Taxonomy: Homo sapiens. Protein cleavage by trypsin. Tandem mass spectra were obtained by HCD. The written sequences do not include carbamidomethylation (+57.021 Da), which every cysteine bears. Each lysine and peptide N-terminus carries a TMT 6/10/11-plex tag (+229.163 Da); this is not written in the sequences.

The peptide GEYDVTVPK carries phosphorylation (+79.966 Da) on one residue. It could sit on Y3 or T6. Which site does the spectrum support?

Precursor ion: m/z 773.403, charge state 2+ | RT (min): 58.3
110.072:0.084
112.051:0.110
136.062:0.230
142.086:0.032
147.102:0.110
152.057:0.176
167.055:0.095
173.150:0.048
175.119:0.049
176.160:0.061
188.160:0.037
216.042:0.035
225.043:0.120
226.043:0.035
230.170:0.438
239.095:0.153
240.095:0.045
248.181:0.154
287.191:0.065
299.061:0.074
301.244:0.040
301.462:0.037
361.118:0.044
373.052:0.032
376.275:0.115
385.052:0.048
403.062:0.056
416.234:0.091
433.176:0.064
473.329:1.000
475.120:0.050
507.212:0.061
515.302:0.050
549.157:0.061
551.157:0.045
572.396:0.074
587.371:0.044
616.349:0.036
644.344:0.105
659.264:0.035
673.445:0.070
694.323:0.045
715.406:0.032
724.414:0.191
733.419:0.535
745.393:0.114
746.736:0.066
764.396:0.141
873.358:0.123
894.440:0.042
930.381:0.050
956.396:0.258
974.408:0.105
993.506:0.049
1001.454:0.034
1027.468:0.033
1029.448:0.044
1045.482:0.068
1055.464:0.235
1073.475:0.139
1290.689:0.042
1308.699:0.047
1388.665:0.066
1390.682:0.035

The observation of b3+ at 659.264, y4+ at 673.445 and b5+ at 873.358 is consistent with Y3 and inconsistent with T6. The site is Y3, that is, GEY[Phospho]DVTVPK.

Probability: 99%
Marked peaks: 376.275 is y1+ | 473.329 is y2+ | 572.396 is y3+ | 673.445 is y4+ | 287.191 is b1+ | 416.234 is b2+ | 659.264 is b3+ | 873.358 is b5+ | 974.408 is b6+ | 1073.475 is b7+ | 956.396 is b6-H2O+ | 1055.464 is b7-H2O+ | 1045.482 is a7+ | 724.414 is precursor-H3PO4++ | 764.396 is precursor-H2O++ | 216.042 is immonium Y(ph) | 230.170 is cleaved tag